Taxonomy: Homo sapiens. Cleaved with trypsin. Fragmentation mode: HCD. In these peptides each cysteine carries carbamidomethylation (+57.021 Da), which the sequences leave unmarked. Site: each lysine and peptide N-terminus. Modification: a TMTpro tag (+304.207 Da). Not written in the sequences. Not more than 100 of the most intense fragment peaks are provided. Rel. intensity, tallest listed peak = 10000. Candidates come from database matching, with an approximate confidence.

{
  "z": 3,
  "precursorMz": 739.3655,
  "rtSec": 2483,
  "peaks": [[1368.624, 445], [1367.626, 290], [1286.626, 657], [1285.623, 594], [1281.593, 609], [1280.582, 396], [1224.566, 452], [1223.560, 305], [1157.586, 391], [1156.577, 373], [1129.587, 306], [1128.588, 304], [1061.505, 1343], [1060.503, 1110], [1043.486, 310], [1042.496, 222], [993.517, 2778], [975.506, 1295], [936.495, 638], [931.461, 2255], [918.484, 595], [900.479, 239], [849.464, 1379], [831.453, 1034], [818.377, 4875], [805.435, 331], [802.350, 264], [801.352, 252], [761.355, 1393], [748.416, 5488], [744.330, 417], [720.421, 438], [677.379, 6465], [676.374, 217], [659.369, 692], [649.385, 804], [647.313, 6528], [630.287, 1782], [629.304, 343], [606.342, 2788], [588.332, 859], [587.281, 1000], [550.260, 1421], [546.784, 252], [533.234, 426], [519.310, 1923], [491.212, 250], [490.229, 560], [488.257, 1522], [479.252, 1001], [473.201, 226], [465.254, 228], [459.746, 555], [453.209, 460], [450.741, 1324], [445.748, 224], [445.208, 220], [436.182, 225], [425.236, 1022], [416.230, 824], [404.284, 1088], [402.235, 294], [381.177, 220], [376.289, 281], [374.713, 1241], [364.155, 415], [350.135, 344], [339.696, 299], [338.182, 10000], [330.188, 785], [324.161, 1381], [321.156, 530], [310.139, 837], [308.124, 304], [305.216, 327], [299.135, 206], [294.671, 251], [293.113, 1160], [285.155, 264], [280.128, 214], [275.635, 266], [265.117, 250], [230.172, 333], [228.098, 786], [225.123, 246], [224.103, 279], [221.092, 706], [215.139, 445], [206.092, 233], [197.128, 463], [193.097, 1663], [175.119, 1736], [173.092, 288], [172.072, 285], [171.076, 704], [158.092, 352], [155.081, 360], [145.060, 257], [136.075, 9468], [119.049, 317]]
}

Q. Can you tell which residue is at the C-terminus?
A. Arginine (R)

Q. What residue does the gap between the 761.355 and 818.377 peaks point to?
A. The spacing comes out at 57.022. That corresponds to glycine (G), residue mass 57.021.

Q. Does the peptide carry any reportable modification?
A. Negative.

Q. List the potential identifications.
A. VDSAATSGYEIGNPPDYR
Est. probability: 99%
Close rivals: n/a

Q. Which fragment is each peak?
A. {"175.119": "y1", "338.182": "y2", "453.209": "y3", "550.260": "y4", "275.635": "y4++", "647.313": "y5", "324.161": "y5++", "761.355": "y6", "818.377": "y7", "931.461": "y8", "1060.503": "y9", "1223.560": "y10", "1280.582": "y11", "1367.626": "y12", "404.284": "b1", "519.310": "b2", "606.342": "b3", "677.379": "b4", "748.416": "b5", "849.464": "b6", "936.495": "b7", "993.517": "b8", "1156.577": "b9", "1285.623": "b10", "158.092": "y1-NH3", "321.156": "y2-NH3", "436.182": "y3-NH3", "533.234": "y4-NH3", "629.304": "y5-H2O", "630.287": "y5-NH3", "744.330": "y6-NH3", "801.352": "y7-NH3", "1042.496": "y9-H2O", "1043.486": "y9-NH3", "588.332": "b3-H2O", "659.369": "b4-H2O", "831.453": "b6-H2O", "918.484": "b7-H2O", "975.506": "b8-H2O", "376.289": "a1", "649.385": "a4", "720.421": "a5", "1128.588": "a9", "145.060": "internal SG", "155.081": "internal AT-H2O", "172.072": "internal GN", "173.092": "internal AT", "193.097": "internal GY-CO", "221.092": "internal GY", "265.117": "internal YE-CO", "285.155": "internal IGN", "293.113": "internal YE", "308.124": "internal SGY", "310.139": "internal PPD", "350.135": "internal GYE", "473.201": "internal PPDY", "136.075": "Y immonium", "305.216": "tag ion", "1061.505": "y9 isotope", "1129.587": "a9 isotope", "1157.586": "b9 isotope", "1224.566": "y10 isotope", "1281.593": "y11 isotope", "1286.626": "b10 isotope", "1368.624": "y12 isotope"}

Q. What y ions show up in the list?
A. y1, y2, y3, y4, y5, y6, y7, y8, y9, y10, y11 and y12.

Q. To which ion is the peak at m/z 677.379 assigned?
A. m/z 677.379, ion b4, the first 4 residues (VDSA), charge 1+.